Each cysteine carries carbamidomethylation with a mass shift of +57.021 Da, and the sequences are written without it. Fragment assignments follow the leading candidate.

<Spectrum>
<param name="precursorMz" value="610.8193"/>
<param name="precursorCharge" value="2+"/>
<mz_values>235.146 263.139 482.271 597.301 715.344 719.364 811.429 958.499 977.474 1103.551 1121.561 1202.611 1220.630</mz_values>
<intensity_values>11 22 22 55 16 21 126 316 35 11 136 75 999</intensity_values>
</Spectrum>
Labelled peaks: 482.271 y4, 597.301 y5, 811.429 y6, 958.499 y7, 1121.561 y8, 263.139 b2, 977.474 b7, 1103.551 y8-H2O, 235.146 a2, 1220.630 prec
ID: VYFK[+86.0368]DTHPK 0.90
Modifications: hydroxyisobutyrylation on K4
Precursor mass error: +0.3 ppm
Bond coverage: 6 of 8
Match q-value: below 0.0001
Protein match: NADH-cytochrome b5 reductase 3 (Cyb5r3, Q9DCN2)
Protein's organism: Mus musculus
Order not shown by the fragments: T6-H7, P8-K9

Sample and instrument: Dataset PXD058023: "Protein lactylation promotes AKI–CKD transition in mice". The sample is from Mus musculus. The study asks whether protein lactylation drives the transition from acute kidney injury to chronic kidney disease in mice. Severe and moderate ischemic AKI models (35 or 25 min bilateral renal ischemia) were compared, and the lactylome of kidney tissue was profiled over time after injury. Sample details: material: kidney. Proteins were cut into peptides with trypsin. For these measurements the instrument was timsTOF Pro. The software merged each recognised isotope cluster into one peak at charge 1.